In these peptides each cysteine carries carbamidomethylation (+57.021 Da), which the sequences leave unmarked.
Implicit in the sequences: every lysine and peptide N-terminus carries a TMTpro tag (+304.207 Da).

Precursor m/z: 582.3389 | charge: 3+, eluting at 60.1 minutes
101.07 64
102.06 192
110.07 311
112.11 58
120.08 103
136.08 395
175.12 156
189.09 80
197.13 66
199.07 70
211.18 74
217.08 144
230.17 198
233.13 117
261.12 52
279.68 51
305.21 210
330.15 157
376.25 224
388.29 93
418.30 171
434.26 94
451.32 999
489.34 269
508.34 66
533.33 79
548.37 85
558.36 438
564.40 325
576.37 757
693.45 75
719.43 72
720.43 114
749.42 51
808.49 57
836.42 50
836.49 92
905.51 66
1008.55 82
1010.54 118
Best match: ALSPYSEELK (99%)
Mass error: +2.6 ppm; Matched intensity: 65%; Cleavages seen: 6 of 9; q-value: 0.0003; Measured neutral mass: 1743.995 Da
Explained peaks: {"Imm-E": 102.06, "Imm-Y": 136.08, "internal SE-28": 189.09, "internal SE-18": 199.07, "internal SE": 217.08, "internal PY-28": 233.13, "internal PY": 261.12, "tag ion": 305.21, "b1": 376.25, "y1": 451.32, "b2": 489.34, "a3": 548.37, "b3-18": 558.36, "y2": 564.40, "b3": 576.37, "y3": 693.45, "b6-18": 905.51}

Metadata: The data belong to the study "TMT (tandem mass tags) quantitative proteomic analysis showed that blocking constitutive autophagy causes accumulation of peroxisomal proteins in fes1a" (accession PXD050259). The sample comes from Arabidopsis thaliana. Enzymatic digestion was performed using trypsin. Note that the data were acquired on Q Exactive HF with HCD fragmentation.